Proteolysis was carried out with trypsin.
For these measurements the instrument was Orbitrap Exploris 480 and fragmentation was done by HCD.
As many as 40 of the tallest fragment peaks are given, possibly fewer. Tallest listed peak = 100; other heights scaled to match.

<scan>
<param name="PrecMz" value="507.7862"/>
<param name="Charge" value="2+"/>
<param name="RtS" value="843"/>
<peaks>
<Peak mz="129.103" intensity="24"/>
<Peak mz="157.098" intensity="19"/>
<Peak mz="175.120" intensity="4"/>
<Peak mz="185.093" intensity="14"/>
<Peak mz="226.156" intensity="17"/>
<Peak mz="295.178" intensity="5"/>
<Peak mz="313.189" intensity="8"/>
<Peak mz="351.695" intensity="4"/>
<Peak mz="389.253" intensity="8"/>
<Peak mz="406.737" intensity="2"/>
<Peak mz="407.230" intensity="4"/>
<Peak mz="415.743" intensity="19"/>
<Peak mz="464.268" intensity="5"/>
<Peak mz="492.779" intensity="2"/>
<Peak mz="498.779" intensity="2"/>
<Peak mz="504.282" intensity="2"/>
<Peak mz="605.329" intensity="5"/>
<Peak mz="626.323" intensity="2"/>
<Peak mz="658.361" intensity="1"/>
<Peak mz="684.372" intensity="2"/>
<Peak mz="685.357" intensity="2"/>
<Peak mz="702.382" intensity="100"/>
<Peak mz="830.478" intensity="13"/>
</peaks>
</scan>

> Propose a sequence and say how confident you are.
1. SPKPTDITR	0.99

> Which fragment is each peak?
mz,ion
157.098,a2
175.120,y1
185.093,b2
226.156,internal PK
295.178,b3-H2O
313.189,b3
351.695,y6++
389.253,y3
406.737,y7-H2O++
407.230,y7-NH3++
415.743,y7++
464.268,y8++
498.779,parent-H2O++
504.282,y4
605.329,y5
626.323,b6
684.372,y6-H2O
685.357,y6-NH3
702.382,y6
830.478,y7